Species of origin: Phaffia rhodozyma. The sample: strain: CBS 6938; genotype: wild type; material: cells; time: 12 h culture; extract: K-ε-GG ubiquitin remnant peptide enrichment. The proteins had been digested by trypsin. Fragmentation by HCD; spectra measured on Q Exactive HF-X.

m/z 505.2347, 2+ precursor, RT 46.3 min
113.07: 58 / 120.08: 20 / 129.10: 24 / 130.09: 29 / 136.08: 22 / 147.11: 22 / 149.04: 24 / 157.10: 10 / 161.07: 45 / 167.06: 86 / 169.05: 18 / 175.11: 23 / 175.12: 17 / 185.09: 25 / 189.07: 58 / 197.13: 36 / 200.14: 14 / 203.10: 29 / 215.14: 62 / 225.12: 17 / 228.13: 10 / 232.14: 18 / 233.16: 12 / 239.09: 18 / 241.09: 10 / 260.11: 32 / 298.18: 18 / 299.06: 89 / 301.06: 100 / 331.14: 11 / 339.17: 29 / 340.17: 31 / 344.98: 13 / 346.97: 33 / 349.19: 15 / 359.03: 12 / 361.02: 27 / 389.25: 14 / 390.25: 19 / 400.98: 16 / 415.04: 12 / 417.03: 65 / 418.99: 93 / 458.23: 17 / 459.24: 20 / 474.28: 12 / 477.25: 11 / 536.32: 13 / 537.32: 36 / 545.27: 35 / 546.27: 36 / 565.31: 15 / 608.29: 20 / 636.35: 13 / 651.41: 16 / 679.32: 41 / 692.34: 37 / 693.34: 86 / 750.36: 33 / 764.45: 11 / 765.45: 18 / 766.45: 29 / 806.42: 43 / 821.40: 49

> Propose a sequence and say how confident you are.
GMAAAMQAMK
Confidence: very strong

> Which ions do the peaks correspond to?
b2+ 189.07; y8+ 821.40; a2+ 161.07; y6+ 679.32; y7+ 750.36; b3+ 260.11; y6++ 340.17; y1-NH3+ 130.09; y1-H2O+ 129.10; y1+ 147.11; y5+ 608.29; y4-H2O+ 459.24; y3+ 349.19; b4+ 331.14; y4+ 477.25

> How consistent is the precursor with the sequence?
Compared with the calculated m/z (505.2350), the error amounts to -0.6 ppm.